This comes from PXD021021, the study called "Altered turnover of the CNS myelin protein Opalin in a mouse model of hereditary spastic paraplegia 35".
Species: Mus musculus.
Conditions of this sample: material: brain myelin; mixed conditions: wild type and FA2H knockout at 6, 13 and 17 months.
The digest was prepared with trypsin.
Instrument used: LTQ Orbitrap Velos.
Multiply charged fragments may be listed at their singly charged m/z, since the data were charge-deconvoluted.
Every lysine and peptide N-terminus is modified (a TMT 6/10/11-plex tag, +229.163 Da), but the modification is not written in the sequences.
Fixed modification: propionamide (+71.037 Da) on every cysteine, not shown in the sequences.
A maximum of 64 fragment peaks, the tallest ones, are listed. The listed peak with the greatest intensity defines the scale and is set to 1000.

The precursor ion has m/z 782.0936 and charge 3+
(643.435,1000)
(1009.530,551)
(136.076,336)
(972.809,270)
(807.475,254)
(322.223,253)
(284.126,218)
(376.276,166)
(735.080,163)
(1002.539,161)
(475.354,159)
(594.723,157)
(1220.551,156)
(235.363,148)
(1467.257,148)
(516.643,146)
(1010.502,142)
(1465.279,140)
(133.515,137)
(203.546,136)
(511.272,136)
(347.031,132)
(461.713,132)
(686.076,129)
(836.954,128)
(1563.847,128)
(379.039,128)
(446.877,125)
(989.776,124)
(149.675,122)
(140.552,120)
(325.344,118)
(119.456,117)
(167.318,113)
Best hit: GMILYSDPADYFVPAVK
Probability correct: 0.90
Could also be: none
Mods: only the fixed ones
Elemental formula: C105[13C]8H172N20[15N]2O29S
Error: -0.0 ppm
Explained intensity: 45%
Cleavages seen: 5 of 16
Source protein: Glutamate carboxypeptidase 2 (Folh1, O35409)
Taxon: Mus musculus
Measured neutral mass: 2343.259 Da
Explained peaks: 136.076 Y immonium; 284.126 internal DPA; 322.223 y4²⁺; 376.276 y1; 475.354 y2; 643.435 y4; 807.475 b5; 1009.530 b7